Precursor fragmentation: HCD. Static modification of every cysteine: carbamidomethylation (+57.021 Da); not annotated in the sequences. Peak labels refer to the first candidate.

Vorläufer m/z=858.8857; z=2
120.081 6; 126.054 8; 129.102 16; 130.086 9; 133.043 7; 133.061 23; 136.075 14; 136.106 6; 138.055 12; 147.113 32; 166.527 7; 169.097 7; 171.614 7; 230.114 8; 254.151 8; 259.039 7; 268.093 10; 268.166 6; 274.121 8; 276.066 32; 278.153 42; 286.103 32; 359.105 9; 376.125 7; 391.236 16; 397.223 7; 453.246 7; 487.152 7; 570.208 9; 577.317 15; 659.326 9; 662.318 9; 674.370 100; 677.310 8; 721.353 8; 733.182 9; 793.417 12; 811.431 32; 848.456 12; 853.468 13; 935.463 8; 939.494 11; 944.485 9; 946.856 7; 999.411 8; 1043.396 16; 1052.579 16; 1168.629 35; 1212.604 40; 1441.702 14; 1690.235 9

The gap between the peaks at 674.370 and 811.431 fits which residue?
Gap 137.061: histidine (H), residue mass 137.059.

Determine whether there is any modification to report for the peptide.
Modifications to report: none.

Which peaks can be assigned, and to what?
y1-18 (129.10) | y1-17 (130.09) | immonium C(cam) (133.04) | y1 (147.11) | int(TQ) (230.11) | int(CL) (274.12) | b2 (276.07) | y2 (278.15) | b3-18 (359.11) | y3 (391.24) | int(PWL) (397.22) | b4-18 (487.15) | y4 (577.32) | y10-17^2 (662.32) | y5 (674.37) | y11^2 (721.35) | y6 (811.43) | y7 (939.49) | b8 (1043.40) | y8 (1052.58) | y9 (1212.60) | y11 (1441.70)

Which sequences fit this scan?
1) DCTQCLQHPWLMK 0.99

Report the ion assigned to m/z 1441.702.
The identity of the m/z 1441.702 peak is y11: the last 11 residues (TQCLQHPWLMK), charge 1+.

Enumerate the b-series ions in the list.
b2 and b8.

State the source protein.
Myosin light chain kinase, smooth muscle (MYLK, Q15746), residues 1709 to 1721.

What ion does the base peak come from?
m/z 674.370 is y5: the last 5 residues (PWLMK), charge 1+.